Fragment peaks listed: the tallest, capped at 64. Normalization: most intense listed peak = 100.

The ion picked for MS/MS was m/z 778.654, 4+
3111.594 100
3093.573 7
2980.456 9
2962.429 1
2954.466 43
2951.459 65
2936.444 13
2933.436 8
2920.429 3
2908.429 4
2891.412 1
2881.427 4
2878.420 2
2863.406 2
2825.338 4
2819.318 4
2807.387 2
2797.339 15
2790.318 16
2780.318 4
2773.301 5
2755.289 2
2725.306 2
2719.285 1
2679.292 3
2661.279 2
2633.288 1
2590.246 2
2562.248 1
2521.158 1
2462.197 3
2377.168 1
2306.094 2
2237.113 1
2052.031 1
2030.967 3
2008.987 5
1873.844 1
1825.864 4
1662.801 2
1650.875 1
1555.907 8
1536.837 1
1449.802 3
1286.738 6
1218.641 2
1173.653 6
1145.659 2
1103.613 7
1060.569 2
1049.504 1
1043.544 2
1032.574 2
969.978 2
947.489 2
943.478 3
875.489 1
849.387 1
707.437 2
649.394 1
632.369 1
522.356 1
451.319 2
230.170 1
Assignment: (tmtpro)-TSRPENAIIYSNNEDFQVGQAK(tmtpro) plus a sodium ion in place of a proton (+21.982 Da), site not determined
Reliability: about even
Observed mass: 3110.587 Da
Fragment annotation:
mz,ion
451.319,y1+
522.356,y2+
632.369,b3-NH3+
649.394,b3+
707.437,y4+
875.489,b5+
947.489,b14++
969.978,y14++
1032.574,a7+
1043.544,b7-NH3+
1060.569,b7+
1145.659,a8+
1173.653,b8+
1218.641,y8+
1286.738,b9+
1449.802,b10+
1536.837,b11+
1650.875,b12+
1662.801,y12+
1825.864,y13+
2030.967,b15+
2052.031,y15+
2237.113,y17+
2306.094,b17+
2462.197,b19+
2562.248,a20+
2590.246,b20+
2633.288,a21+
2661.279,b21+
3111.594,precursor+

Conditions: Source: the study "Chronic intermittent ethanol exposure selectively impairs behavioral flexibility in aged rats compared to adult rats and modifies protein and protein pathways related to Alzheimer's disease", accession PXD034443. Species of origin: Rattus norvegicus. Sample details: material: hippocampus; time: aged (70 weeks old at start); tmt mix: ethanol gavage and water gavage rats; fraction: 22. Protein digestion was performed with trypsin. Recorded on Q Exactive HF.